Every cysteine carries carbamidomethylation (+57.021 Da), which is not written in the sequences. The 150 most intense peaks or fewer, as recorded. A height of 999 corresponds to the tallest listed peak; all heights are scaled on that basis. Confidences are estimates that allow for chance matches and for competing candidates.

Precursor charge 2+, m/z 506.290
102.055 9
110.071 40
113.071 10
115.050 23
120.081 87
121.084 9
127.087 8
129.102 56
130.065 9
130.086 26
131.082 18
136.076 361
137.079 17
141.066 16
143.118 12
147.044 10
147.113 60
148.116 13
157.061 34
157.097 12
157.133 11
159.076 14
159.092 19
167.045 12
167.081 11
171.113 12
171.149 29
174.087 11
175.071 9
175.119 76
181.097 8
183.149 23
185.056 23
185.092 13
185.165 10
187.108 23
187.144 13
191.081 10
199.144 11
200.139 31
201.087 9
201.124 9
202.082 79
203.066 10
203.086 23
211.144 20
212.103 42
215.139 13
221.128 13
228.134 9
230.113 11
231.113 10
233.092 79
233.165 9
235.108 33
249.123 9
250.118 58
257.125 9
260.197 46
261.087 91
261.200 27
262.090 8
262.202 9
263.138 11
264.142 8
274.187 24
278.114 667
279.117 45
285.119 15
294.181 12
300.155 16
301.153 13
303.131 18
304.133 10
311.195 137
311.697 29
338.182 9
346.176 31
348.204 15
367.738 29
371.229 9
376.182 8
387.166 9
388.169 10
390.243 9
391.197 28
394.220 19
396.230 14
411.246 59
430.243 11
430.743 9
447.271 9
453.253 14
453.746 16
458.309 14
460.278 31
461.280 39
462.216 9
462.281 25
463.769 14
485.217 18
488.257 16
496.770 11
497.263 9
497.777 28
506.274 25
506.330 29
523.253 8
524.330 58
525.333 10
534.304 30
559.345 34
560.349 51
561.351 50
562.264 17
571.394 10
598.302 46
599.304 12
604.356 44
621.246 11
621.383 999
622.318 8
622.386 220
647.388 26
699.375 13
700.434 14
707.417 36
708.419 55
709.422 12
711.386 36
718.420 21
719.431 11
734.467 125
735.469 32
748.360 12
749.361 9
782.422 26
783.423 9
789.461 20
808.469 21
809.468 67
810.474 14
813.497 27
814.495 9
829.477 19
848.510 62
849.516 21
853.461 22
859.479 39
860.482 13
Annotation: 110.07 imm. H, 136.08 imm. Y, 137.08 imm. Y M+1, 175.12 y1, 183.15 int(IP-28), 200.14 int(NI-28), 211.14 int(IP), 228.13 int(NI), 250.12 a2, 261.09 b2-17, 262.09 b2-17 M+1, 274.19 y2, 278.11 b2, 279.12 b2 M+1, 311.20 y5^2+, 311.70 y5^2+ M+1, 348.20 int(PIH), 367.74 y6^2+, 391.20 b3, 394.22 y3-17, 411.25 y3, 447.27 int(PIHV), 497.78 prec-17^2+, 524.33 y4, 525.33 y4 M+1, 604.36 y5-17, 621.38 y5, 622.39 y5 M+1, 734.47 y6, 735.47 y6 M+1, 848.51 y7, 849.52 y7 M+1
Interpretation: YNIPIHVR
How sure: secure
Chemical formula: C47H74N14O11
Cleavages seen: 7 of 7
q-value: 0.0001
Order not fixed by the main ion series: none
Likely interfering peptide: SPEEIAVLR, 2+, precursor 507.29. Ions: 185.09 b2, 458.31 y4, 571.39 y5, 700.43 y6, 829.48 y7

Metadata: The digesting enzyme was trypsin. Spectra were acquired by HCD fragmentation; the instrument was Orbitrap Exploris 480.